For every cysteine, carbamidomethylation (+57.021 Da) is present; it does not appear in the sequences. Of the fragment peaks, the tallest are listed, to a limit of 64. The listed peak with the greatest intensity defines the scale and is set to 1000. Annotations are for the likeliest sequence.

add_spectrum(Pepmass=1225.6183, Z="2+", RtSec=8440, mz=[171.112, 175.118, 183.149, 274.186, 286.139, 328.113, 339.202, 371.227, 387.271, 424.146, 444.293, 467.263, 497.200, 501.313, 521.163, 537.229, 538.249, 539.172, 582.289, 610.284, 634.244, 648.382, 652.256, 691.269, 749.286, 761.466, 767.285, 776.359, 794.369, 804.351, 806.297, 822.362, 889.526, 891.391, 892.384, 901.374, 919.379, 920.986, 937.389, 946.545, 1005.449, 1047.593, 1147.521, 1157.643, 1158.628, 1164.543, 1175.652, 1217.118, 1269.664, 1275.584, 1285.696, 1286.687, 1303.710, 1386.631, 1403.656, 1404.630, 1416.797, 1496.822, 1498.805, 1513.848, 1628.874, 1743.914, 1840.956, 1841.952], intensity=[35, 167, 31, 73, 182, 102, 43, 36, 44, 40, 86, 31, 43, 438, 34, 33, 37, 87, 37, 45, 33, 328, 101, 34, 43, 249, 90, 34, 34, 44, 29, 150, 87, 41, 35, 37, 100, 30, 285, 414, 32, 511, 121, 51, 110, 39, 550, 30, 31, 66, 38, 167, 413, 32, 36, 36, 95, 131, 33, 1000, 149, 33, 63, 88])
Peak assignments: b(2) = 171.112, y(1) = 175.118, y(2) = 274.186, b(3) = 286.139, internal PDD = 328.113, internal PLQ = 339.202, y(3) = 387.271, y(4) = 444.293, internal PLQQ = 467.263, y(5) = 501.313, internal PDDPL = 538.249, a(7) = 582.289, b(7) = 610.284, y(6) = 648.382, y(7) = 761.466, a(9) = 794.369, b(9)-H2O = 804.351, b(9) = 822.362, y(8) = 889.526, b(10)-H2O = 919.379, y(17)++ = 920.986, b(10) = 937.389, y(9) = 946.545, y(10) = 1047.593, b(12) = 1147.521, y(11)-H2O = 1157.643, y(11)-NH3 = 1158.628, y(11) = 1175.652, b(13) = 1275.584, y(12)-H2O = 1285.696, y(12)-NH3 = 1286.687, y(12) = 1303.710, y(13) = 1416.797, y(14)-NH3 = 1496.822, y(14) = 1513.848, y(15) = 1628.874, y(16) = 1743.914, y(17) = 1840.956, y(17) isotope = 1841.952
Call: GLDLN[-17.0265]GGPDDPLQQTGQLFGGLVR
Reliability: 70%
Measured neutral mass: 2449.222 Da

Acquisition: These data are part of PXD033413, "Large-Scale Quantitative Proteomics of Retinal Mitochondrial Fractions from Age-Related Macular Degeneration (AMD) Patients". Sampled organism(s): Homo sapiens. Sample details: material: retinal pigment epithelium, organelle-enriched fraction; clinical group: early AMD (Minnesota Grading System stage 2). Peptides were generated by digestion with trypsin. The spectra were recorded on Orbitrap Fusion Lumos.